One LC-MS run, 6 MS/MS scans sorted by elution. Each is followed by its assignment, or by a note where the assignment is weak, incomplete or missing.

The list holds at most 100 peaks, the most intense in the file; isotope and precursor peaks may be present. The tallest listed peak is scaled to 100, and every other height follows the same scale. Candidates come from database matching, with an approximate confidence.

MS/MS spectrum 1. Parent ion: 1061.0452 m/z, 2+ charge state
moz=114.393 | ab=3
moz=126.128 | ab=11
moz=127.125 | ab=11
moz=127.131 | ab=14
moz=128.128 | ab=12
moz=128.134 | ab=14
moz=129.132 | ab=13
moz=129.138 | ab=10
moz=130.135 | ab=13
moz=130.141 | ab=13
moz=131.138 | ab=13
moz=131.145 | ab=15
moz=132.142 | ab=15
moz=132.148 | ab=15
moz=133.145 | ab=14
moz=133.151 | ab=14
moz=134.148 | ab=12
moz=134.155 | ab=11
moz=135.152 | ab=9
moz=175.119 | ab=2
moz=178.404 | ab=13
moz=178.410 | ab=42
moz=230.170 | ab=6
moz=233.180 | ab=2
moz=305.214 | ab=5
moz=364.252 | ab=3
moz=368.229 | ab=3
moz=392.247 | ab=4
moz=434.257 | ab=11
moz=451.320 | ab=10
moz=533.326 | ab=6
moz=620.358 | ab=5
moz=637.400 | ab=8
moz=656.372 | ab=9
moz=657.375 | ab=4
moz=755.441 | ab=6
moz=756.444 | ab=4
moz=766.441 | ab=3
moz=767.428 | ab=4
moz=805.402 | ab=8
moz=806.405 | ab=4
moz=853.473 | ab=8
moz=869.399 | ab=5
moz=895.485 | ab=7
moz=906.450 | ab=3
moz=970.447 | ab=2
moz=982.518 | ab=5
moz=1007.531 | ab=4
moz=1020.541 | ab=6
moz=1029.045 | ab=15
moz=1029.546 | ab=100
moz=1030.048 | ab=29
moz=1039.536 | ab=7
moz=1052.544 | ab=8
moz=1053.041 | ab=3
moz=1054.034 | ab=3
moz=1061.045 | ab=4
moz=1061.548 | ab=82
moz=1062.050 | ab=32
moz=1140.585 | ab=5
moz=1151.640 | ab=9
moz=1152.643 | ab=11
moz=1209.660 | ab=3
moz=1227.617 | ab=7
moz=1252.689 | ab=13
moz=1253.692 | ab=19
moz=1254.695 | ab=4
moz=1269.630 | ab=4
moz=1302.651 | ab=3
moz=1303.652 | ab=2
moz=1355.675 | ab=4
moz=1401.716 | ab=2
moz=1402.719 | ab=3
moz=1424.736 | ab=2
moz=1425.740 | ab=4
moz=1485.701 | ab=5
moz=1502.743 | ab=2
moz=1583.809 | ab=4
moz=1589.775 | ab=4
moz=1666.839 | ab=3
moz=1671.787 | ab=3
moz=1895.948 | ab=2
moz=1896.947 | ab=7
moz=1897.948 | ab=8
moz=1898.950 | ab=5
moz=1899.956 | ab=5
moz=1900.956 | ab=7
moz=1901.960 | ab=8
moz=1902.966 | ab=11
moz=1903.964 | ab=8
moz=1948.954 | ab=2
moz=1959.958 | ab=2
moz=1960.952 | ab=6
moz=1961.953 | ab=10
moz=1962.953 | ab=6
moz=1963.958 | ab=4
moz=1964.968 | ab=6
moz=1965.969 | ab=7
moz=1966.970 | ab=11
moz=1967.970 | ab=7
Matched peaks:
126.128,tag reporter
127.125,tag reporter
127.131,tag reporter
128.128,tag reporter
128.134,tag reporter
129.132,tag reporter
129.138,tag reporter
130.135,tag reporter
130.141,tag reporter
131.138,tag reporter
131.145,tag reporter
132.142,tag reporter
132.148,tag reporter
133.145,tag reporter
133.151,tag reporter
134.148,tag reporter
134.155,tag reporter
135.152,tag reporter
175.119,y(1)
305.214,whole tag
364.252,a(1)
368.229,y(3)-NH3
392.247,b(1)
656.372,y(6)
657.375,y(6)+i
755.441,y(7)
756.444,y(7)+i
805.402,b(6)-CH4SO
806.405,b(6)-CH4SO+i
869.399,b(6)
906.450,b(7)-CH4SO
970.447,b(7)
1029.045,precursor-CH4SO^2
1061.045,precursor^2
1151.640,y(11)
1152.643,y(11)+i
1252.689,y(12)
1253.692,y(12)+i
1254.695,y(12)+2i
1302.651,b(11)-CH4SO
1303.652,b(11)-CH4SO+i
1401.716,b(12)-CH4SO
1402.719,b(12)-CH4SO+i
1424.736,y(14)
1425.740,y(14)+i
Sequence: (+304.21)-SM(+15.99)GTGDTPGLEVPSSPLR (90%)
Residues whose order the peaks leave open: M2-T4, G5-D6, P8-E11, P13-L17

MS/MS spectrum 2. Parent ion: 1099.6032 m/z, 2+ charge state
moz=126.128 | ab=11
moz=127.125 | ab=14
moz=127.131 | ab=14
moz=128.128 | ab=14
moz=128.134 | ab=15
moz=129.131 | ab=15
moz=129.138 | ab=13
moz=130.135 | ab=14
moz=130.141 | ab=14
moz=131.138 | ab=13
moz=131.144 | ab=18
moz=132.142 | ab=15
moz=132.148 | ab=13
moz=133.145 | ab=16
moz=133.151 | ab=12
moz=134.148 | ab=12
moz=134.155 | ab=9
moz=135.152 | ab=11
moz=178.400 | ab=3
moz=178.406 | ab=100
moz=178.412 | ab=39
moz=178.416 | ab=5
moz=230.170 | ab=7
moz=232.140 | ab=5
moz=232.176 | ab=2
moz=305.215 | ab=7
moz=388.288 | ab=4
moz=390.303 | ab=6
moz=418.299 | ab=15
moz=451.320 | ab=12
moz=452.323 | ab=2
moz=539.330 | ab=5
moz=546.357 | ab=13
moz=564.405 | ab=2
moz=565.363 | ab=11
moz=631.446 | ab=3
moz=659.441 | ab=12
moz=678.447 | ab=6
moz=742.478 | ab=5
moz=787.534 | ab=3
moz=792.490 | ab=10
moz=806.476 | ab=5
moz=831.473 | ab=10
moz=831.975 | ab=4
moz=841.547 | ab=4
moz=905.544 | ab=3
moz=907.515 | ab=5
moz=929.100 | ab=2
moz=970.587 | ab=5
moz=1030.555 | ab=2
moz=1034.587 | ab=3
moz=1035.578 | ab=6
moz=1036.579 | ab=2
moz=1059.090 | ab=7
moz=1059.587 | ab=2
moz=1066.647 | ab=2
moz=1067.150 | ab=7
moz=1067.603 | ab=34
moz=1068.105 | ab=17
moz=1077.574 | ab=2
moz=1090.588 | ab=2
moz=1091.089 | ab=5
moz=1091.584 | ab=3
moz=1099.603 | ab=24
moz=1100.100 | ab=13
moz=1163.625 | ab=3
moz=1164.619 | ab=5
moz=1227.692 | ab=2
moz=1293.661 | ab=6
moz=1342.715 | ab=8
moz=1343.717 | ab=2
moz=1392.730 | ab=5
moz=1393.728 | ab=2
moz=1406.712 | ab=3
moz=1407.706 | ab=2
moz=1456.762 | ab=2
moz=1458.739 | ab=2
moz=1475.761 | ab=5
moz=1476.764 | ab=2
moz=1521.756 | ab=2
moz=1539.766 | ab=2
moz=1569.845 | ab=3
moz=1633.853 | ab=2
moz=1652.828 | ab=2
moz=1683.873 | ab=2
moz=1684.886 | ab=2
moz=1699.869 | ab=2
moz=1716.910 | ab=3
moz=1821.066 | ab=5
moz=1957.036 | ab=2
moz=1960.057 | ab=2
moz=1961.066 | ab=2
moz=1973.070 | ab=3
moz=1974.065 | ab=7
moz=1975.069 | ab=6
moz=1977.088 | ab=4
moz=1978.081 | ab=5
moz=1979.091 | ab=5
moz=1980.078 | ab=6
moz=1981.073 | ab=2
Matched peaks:
126.128,tag reporter
127.125,tag reporter
127.131,tag reporter
128.128,tag reporter
128.134,tag reporter
129.131,tag reporter
129.138,tag reporter
130.135,tag reporter
130.141,tag reporter
131.138,tag reporter
131.144,tag reporter
132.142,tag reporter
132.148,tag reporter
133.145,tag reporter
133.151,tag reporter
134.148,tag reporter
134.155,tag reporter
135.152,tag reporter
305.215,whole tag
390.303,a(1)
418.299,b(1)
451.320,y(1)
452.323,y(1)+i
546.357,b(2)
565.363,y(2)
631.446,a(3)
659.441,b(3)
678.447,y(3)
742.478,b(4)-CH4SO
792.490,y(4)
806.476,b(4)
841.547,b(5)-CH4SO
905.544,b(5)
907.515,y(5)
970.587,b(6)-CH4SO
1034.587,b(6)
1035.578,y(6)
1036.579,y(6)+i
1067.603,precursor-CH4SO^2
1068.105,precursor-CH4SO^2+i
1090.588,precursor-H2O^2
1091.089,precursor-NH3^2
1091.584,precursor-NH3^2+i
1099.603,precursor^2
1100.100,precursor^2+i
1163.625,b(7)
1164.619,y(7)
1227.692,b(8)-CH4SO
1293.661,y(8)
1342.715,b(9)-CH4SO
1343.717,b(9)-CH4SO+i
1392.730,y(9)
1393.728,y(9)+i
1406.712,b(9)
1407.706,b(9)+i
1456.762,b(10)-CH4SO
1475.761,y(10)-CH4SO
1476.764,y(10)-CH4SO+i
1521.756,y(10)-H2O
1539.766,y(10)
1569.845,b(11)-CH4SO
1633.853,b(11)
1716.910,y(12)-CH4SO
Sequence: (+304.21)-LQLM(+15.99)VEEQDNLNK(+304.21) (99%)
Residues whose order the peaks leave open: none

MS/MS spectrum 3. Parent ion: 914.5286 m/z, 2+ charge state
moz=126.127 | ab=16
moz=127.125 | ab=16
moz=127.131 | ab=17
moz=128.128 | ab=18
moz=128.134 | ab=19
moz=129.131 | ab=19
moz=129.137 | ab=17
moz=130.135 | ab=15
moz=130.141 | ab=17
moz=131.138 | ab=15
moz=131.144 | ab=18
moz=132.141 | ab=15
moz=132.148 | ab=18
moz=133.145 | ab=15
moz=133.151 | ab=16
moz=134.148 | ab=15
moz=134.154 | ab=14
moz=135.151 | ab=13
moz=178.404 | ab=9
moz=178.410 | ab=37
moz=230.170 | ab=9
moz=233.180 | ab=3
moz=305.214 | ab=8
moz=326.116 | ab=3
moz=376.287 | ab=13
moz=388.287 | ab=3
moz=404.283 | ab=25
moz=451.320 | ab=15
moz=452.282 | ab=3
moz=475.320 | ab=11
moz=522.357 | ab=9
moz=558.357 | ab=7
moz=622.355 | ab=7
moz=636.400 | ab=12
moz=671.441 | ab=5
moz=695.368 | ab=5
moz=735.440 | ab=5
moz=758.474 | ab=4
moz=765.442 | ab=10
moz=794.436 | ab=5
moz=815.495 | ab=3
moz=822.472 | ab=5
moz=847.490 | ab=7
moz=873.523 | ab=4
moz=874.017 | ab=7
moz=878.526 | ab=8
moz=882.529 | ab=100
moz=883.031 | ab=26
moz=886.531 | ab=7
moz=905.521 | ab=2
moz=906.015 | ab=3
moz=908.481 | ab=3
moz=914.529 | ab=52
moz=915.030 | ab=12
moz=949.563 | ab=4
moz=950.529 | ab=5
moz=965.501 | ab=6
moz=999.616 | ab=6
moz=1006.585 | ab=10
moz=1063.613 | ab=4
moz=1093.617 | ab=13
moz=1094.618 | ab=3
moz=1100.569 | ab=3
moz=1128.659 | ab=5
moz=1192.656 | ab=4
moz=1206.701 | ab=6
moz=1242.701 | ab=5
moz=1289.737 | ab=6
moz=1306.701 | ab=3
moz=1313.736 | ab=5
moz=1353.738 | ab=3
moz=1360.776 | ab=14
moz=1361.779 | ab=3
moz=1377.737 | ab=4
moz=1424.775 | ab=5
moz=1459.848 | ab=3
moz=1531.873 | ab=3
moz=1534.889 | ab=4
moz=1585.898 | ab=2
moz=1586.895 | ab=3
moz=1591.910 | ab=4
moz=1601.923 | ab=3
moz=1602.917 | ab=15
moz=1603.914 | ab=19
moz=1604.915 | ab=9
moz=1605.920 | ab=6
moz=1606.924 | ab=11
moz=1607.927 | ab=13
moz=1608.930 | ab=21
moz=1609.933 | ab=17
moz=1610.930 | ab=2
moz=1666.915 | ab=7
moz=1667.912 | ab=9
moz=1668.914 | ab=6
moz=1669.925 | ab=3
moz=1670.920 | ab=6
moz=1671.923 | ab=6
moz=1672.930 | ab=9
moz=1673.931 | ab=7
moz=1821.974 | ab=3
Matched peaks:
126.127,tag reporter
127.125,tag reporter
127.131,tag reporter
128.128,tag reporter
128.134,tag reporter
129.131,tag reporter
129.137,tag reporter
130.135,tag reporter
130.141,tag reporter
131.138,tag reporter
131.144,tag reporter
132.141,tag reporter
132.148,tag reporter
133.145,tag reporter
133.151,tag reporter
134.148,tag reporter
134.154,tag reporter
135.151,tag reporter
305.214,whole tag
376.287,a(1)
404.283,b(1)
451.320,y(1)
475.320,b(2)
522.357,y(2)
558.357,b(3)-CH4SO
622.355,b(3)
636.400,y(3)
671.441,b(4)-CH4SO
735.440,b(4)
758.474,b(5)-CH4SO
765.442,y(4)
815.495,b(6)-CH4SO
822.472,b(5)
878.526,y(5)
882.529,precursor-CH4SO^2
883.031,precursor-CH4SO^2+i
886.531,b(7)-CH4SO
905.521,precursor-H2O^2
906.015,precursor-H2O^2+i
914.529,precursor^2
915.030,precursor^2+i
949.563,y(6)
950.529,b(7)
999.616,b(8)-CH4SO
1006.585,y(7)
1063.613,b(8)
1093.617,y(8)
1094.618,y(8)+i
1128.659,b(9)-CH4SO
1192.656,b(9)
1206.701,y(9)
1242.701,b(10)-CH4SO
1289.737,y(10)-CH4SO
1306.701,b(10)
1313.736,b(11)-CH4SO
1353.738,y(10)
1360.776,y(11)-CH4SO
1361.779,y(11)-CH4SO+i
1377.737,b(11)
1424.775,y(11)
Sequence: (+304.21)-VAM(+15.99)LSGALENAK(+304.21) (99%)
Residues whose order the peaks leave open: none

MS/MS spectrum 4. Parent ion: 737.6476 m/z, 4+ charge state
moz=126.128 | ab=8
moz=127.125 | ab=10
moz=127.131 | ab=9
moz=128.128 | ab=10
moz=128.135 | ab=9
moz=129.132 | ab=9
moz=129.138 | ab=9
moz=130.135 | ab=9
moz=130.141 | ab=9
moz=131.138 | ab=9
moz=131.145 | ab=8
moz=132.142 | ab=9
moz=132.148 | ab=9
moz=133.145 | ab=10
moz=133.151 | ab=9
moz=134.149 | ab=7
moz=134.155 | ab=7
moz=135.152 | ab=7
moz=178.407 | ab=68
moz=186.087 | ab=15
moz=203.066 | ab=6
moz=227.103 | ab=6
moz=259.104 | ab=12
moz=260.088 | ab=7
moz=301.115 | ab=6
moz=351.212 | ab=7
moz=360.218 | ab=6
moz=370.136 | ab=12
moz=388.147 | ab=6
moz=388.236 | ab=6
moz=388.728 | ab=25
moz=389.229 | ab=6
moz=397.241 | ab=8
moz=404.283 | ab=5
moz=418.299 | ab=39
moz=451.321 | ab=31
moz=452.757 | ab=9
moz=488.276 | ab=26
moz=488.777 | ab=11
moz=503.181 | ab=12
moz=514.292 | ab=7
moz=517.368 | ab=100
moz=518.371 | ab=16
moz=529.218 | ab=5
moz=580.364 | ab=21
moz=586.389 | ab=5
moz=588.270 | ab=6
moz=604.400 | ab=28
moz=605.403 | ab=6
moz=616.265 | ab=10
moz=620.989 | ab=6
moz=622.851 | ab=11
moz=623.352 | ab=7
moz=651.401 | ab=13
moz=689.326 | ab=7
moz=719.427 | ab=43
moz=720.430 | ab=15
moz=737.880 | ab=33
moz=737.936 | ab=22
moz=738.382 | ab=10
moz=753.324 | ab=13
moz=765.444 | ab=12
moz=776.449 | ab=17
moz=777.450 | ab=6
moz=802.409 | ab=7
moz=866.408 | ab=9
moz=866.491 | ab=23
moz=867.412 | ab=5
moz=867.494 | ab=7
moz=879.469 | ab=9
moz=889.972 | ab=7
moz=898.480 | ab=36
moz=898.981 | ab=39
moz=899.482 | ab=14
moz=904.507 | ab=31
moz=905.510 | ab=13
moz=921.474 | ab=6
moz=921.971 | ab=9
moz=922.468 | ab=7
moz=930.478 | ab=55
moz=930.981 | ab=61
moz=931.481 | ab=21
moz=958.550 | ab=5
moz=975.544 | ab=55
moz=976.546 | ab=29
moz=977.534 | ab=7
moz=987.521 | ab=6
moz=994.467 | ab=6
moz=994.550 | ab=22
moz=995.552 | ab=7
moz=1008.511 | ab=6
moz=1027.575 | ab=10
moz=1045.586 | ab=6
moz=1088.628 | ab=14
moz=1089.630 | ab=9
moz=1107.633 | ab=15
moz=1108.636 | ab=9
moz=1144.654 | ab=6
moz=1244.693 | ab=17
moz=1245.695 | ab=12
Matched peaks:
126.128,tag reporter
127.125,tag reporter
127.131,tag reporter
128.128,tag reporter
128.135,tag reporter
129.132,tag reporter
129.138,tag reporter
130.135,tag reporter
130.141,tag reporter
131.138,tag reporter
131.145,tag reporter
132.142,tag reporter
132.148,tag reporter
133.145,tag reporter
133.151,tag reporter
134.149,tag reporter
134.155,tag reporter
135.152,tag reporter
186.087,internal GQ
203.066,internal SD
227.103,internal PE
260.088,internal SDG
301.115,internal DGQ
388.147,internal SDGQ
418.299,b(1)
451.321,y(1)
503.181,internal PEM(+15.99)E
517.368,b(2)
518.371,b(2)+i
580.364,y(2)
586.389,b(3)-H2O
604.400,b(3)
605.403,b(3)+i
616.265,internal PEM(+15.99)EI
622.851,y(8)^2
623.352,y(8)^2+i
651.401,y(3)
719.427,b(4)
720.430,b(4)+i
753.324,internal PEM(+15.99)EIH
765.444,y(4)
776.449,b(5)
777.450,b(5)+i
866.491,y(5)
867.494,y(5)+i
898.480,y(13)-CH4SO^2
898.981,y(13)-CH4SO^2+i
899.482,y(13)-CH4SO^2+2i
904.507,b(6)
905.510,b(6)+i
921.474,y(13)-H2O^2
921.971,y(13)-NH3^2
922.468,y(13)-NH3^2+i
930.478,y(13)^2
930.981,y(13)^2+i
931.481,y(13)^2+2i
975.544,b(7)
976.546,b(7)+i
994.550,y(6)
995.552,y(6)+i
1088.628,b(8)
1089.630,b(8)+i
1107.633,y(7)
1108.636,y(7)+i
1244.693,y(8)
1245.695,y(8)+i
Sequence: (+304.21)-LVSDGQALPEM(+15.99)EIHLQTNAEK(+304.21) (99%)
Residues whose order the peaks leave open: P9-I13

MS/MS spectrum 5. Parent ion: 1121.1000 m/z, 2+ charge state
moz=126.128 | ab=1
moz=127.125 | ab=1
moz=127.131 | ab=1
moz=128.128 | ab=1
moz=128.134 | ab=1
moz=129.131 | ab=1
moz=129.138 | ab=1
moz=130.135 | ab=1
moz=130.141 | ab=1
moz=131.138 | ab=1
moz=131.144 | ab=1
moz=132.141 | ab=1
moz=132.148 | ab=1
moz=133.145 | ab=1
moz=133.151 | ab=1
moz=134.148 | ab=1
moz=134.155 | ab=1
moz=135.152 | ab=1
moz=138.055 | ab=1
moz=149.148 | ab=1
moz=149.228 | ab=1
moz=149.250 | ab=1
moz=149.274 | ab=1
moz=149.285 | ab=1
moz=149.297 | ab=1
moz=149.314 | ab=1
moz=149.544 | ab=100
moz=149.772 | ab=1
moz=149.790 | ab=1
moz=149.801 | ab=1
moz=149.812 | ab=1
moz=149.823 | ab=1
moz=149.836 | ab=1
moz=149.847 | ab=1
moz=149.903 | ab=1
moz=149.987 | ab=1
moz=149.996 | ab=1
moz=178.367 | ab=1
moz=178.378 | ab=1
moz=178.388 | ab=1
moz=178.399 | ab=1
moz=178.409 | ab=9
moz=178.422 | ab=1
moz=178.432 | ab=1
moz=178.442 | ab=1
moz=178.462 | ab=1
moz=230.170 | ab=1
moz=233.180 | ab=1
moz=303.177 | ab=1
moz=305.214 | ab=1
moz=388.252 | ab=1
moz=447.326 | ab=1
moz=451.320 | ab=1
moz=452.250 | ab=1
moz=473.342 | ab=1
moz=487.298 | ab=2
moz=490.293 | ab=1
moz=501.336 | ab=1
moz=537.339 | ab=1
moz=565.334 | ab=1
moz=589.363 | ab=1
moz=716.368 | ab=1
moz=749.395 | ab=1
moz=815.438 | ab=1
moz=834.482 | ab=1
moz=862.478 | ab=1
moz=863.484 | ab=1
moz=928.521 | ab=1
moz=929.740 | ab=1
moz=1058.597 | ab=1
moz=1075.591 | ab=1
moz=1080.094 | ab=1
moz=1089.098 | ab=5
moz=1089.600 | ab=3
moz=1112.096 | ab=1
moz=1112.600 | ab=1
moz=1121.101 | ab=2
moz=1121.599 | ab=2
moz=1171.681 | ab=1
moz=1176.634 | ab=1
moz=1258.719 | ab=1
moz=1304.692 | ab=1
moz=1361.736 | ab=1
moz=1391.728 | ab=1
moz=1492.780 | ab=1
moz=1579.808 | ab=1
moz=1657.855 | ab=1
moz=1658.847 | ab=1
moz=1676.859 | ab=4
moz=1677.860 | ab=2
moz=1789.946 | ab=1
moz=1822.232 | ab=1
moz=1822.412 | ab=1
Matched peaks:
126.128,tag reporter
127.125,tag reporter
127.131,tag reporter
128.128,tag reporter
128.134,tag reporter
129.131,tag reporter
129.138,tag reporter
130.135,tag reporter
130.141,tag reporter
131.138,tag reporter
131.144,tag reporter
132.141,tag reporter
132.148,tag reporter
133.145,tag reporter
133.151,tag reporter
134.148,tag reporter
134.155,tag reporter
135.152,tag reporter
303.177,y(3)
305.214,whole tag
452.250,b(1)
487.298,y(5)
501.336,b(2)-CH4SO
537.339,a(2)
565.334,b(2)
716.368,y(7)
815.438,y(8)
928.521,y(9)
1075.591,y(10)
1089.098,precursor-CH4SO^2
1089.600,precursor-CH4SO^2+i
1112.096,precursor-H2O^2
1112.600,precursor-H2O^2+i
1121.101,precursor^2
1121.599,precursor^2+i
1176.634,y(11)
1304.692,y(12)
1391.728,y(13)
1492.780,y(14)
1579.808,y(15)
1658.847,y(16)-H2O
1676.859,y(16)
1677.860,y(16)+i
1789.946,y(17)
Sequence: (+304.21)-M(+15.99)IPSTSQTFLVNDLAAGR (60%)

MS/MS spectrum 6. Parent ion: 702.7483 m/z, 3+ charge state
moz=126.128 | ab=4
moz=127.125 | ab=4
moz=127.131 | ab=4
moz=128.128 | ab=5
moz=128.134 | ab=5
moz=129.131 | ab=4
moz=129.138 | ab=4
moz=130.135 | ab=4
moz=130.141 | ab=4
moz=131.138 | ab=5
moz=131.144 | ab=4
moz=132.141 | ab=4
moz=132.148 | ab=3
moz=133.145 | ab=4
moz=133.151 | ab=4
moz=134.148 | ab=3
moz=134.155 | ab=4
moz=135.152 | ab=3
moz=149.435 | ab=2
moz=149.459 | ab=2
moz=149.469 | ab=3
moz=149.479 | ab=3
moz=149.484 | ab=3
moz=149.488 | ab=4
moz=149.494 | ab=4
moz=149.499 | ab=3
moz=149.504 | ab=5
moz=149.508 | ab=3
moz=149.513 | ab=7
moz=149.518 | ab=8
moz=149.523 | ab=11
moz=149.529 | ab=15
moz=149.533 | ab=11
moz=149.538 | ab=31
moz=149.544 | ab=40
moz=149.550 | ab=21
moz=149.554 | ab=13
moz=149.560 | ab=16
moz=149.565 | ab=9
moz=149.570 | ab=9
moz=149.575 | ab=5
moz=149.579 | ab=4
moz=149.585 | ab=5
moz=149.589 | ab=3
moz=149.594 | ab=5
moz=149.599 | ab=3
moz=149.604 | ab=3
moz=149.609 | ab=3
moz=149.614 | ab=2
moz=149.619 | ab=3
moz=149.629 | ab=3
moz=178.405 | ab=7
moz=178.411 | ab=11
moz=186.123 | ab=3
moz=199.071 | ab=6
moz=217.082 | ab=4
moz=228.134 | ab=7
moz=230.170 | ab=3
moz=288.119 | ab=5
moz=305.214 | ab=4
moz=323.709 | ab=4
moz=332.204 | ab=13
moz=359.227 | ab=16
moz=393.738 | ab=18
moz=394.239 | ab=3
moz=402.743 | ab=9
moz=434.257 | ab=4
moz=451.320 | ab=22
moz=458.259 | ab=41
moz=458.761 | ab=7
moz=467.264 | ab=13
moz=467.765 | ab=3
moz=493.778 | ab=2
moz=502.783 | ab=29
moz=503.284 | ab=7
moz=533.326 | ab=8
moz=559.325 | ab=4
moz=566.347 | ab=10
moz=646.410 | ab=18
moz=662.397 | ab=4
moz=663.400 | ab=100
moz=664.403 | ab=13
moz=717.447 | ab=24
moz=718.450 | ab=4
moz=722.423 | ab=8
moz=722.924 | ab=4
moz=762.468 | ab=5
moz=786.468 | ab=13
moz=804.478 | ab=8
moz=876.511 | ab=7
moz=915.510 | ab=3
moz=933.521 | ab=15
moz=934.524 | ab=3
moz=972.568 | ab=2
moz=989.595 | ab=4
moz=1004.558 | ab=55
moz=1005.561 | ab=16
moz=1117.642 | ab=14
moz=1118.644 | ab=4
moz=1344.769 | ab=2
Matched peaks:
126.128,tag reporter
127.125,tag reporter
127.131,tag reporter
128.128,tag reporter
128.134,tag reporter
129.131,tag reporter
129.138,tag reporter
130.135,tag reporter
130.141,tag reporter
131.138,tag reporter
131.144,tag reporter
132.141,tag reporter
132.148,tag reporter
133.145,tag reporter
133.151,tag reporter
134.148,tag reporter
134.155,tag reporter
135.152,tag reporter
288.119,internal ASE
305.214,whole tag
332.204,y(3)^2
434.257,b(1)
451.320,y(1)
533.326,b(2)
566.347,y(2)
646.410,b(3)
663.400,y(3)
664.403,y(3)+i
717.447,b(4)
718.450,b(4)+i
762.468,y(4)
786.468,b(5)-H2O
804.478,b(5)
876.511,y(5)
915.510,b(6)-H2O
933.521,b(6)
934.524,b(6)+i
972.568,y(6)-NH3
989.595,y(6)
1004.558,b(7)
1005.561,b(7)+i
1117.642,b(8)
1118.644,b(8)+i
1344.769,b(10)
Sequence: (+304.21)-EVLASEAILNVPDK(+304.21) (99%)
Residues whose order the peaks leave open: none

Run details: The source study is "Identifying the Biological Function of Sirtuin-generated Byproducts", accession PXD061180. Species of origin: Homo sapiens. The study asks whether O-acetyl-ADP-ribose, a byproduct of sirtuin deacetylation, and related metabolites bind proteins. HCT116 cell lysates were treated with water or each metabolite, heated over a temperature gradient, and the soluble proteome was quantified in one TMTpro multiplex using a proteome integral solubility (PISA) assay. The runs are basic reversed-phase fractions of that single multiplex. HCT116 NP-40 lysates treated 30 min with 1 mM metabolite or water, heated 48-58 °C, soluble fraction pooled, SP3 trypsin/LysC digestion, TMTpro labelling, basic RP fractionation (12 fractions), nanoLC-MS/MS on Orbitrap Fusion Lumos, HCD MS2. Conditions of this sample: strain: HCT116; material: cell lysate; extract: soluble fraction after 48-58 °C heat gradient; multiplexed treatments: water control, O-acetyl-ADP-ribose, ADP-ribose, nicotinamide, NAD, AMP (1 mM each). Peptides were generated by digestion with trypsin. Spectra were acquired by HCD fragmentation; the instrument was Orbitrap Fusion Lumos.